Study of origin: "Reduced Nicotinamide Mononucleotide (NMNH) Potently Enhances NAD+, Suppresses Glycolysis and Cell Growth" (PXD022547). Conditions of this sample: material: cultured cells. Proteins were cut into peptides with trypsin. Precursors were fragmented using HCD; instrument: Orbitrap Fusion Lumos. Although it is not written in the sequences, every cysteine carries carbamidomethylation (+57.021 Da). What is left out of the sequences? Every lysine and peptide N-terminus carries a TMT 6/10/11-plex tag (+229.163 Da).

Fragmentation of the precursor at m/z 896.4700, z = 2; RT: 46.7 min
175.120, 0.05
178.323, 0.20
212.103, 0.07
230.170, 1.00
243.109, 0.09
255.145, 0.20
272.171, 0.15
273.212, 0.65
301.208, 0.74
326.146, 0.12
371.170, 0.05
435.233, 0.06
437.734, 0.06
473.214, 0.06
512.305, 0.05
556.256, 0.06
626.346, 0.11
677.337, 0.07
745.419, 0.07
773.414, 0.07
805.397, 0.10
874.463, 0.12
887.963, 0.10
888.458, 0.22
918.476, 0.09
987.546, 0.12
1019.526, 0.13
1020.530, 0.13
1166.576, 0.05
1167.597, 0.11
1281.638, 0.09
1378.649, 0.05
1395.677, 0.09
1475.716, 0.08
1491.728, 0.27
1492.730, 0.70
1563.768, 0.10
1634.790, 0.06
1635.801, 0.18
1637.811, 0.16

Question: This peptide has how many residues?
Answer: It has 13 residues.

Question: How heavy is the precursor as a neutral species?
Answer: 1790.925 Da, obtained as 2 × (m/z − 1.00728).

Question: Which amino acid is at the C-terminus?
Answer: The residue is arginine (R).

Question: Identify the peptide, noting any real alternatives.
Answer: APNNFTIQNQYPR, probability 99%

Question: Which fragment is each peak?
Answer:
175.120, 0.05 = y1
178.323, 0.20 = ?
212.103, 0.07 = PN internal
230.170, 1.00 = intact tag
243.109, 0.09 = QN internal
255.145, 0.20 = y2-NH3
272.171, 0.15 = y2
273.212, 0.65 = a1
301.208, 0.74 = b1
326.146, 0.12 = PNN internal
371.170, 0.05 = QNQ internal
435.233, 0.06 = y3
437.734, 0.06 = ?
473.214, 0.06 = PNNF internal
512.305, 0.05 = b3
556.256, 0.06 = ?
626.346, 0.11 = b4
677.337, 0.07 = y5
745.419, 0.07 = a5
773.414, 0.07 = b5
805.397, 0.10 = y6
874.463, 0.12 = b6
887.963, 0.10 = prec-NH3^2
888.458, 0.22 = prec-NH3^2 13C
918.476, 0.09 = y7
987.546, 0.12 = b7
1019.526, 0.13 = y8
1020.530, 0.13 = y8 13C
1166.576, 0.05 = ?
1167.597, 0.11 = ?
1281.638, 0.09 = ?
1378.649, 0.05 = ?
1395.677, 0.09 = ?
1475.716, 0.08 = ?
1491.728, 0.27 = y12
1492.730, 0.70 = ?
1563.768, 0.10 = ?
1634.790, 0.06 = ?
1635.801, 0.18 = ?
1637.811, 0.16 = ?

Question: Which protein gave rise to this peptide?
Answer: Retrotransposon-derived protein PEG10 (PEG10, Q86TG7), residues 599 to 611.

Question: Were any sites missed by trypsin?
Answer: None.